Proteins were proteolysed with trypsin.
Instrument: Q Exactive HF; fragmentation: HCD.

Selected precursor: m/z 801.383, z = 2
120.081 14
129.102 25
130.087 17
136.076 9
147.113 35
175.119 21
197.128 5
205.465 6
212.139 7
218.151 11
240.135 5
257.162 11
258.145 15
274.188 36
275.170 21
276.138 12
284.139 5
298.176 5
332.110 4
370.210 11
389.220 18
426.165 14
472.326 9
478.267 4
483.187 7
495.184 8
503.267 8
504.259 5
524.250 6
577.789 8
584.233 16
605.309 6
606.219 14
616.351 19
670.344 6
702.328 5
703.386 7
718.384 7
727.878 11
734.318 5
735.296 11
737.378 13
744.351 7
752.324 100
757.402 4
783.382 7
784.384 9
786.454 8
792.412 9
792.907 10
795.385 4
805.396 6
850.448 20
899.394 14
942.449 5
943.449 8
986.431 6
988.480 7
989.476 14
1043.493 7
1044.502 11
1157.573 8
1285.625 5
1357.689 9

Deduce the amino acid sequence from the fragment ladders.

Neutral mass 1600.751 Da (precursor m/z 801.383, 2+).

The y series goes from the C-terminus, and its starting value is water plus a proton (19.018):
y1 147.113: +128.095 = K
y2 275.170: +128.057 = Q
y3 426.165: +150.995 = C(+47.98)
y4 483.187: +57.022 = G
y5 584.233: +101.046 = T
y7 752.324: +168.091 = possibly A + P (order not shown)
y8 899.394: +147.070 = F
y9 986.431: +87.037 = S
Delta (MH+ - last y): 615.33 = an unresolved gap

b series (read from the N-terminus; start 1.007, a proton):
b2 276.138: +275.131 = possibly F + Q, or K + M(+15.99) (order not shown)
b3 389.220: +113.082 = L/I
b4 503.267: +114.047 = N
b5 616.351: +113.084 = L/I
b6 703.386: +87.035 = S
b7 850.448: +147.062 = F

Putting the steps together: [gap 275.131]LNLSF[gap 168.091]TGC(+47.98)QK. This is not a full sequence. Read L as L or I.

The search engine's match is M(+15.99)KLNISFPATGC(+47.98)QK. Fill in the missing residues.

275.131 = M(+15.99)K (calculated 275.130)
168.091 = PA (calculated 168.090)
Peptide mass: 1600.759 Da (calculated).

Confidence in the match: 90%
Matched peaks: F immonium = 120.081; y1-H2O = 129.102; y1-NH3 = 130.087; y1 = 147.113; b2-CH4SO = 212.139; y2-H2O = 257.162; y2-NH3 = 258.145; y2 = 275.170; b2 = 276.138; b3 = 389.220; y3 = 426.165; y4 = 483.187; b4 = 503.267; y5 = 584.233; int. PATGC(+47.98)Q = 606.219; b5 = 616.351; b6 = 703.386; y13^2+ = 727.878; y7-H2O = 734.318; y7-NH3 = 735.296; y7 = 752.324; b7-CH4SO = 786.454; b7 = 850.448; y8 = 899.394; y9 = 986.431